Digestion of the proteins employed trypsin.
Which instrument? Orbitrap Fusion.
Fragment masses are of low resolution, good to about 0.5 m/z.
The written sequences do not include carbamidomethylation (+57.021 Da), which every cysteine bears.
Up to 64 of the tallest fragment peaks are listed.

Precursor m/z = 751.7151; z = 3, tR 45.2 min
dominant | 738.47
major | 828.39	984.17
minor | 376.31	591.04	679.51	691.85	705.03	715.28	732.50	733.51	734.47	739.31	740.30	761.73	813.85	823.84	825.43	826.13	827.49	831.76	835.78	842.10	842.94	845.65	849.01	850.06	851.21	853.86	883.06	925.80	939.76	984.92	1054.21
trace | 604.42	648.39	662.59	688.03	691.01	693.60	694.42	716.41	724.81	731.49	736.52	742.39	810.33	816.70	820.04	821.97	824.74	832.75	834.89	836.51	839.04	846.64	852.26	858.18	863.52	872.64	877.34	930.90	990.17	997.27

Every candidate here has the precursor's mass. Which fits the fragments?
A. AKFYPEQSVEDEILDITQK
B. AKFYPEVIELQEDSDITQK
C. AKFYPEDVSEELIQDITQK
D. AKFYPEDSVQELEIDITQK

C fits best.

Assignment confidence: confident
Ion assignments: y3+ (376.31); y5+ (604.42); y6+ (732.50); b6+ (736.52); y7-NH3+ (828.39); y7+ (845.65); y7+ isotope (846.64); b16++ (939.76)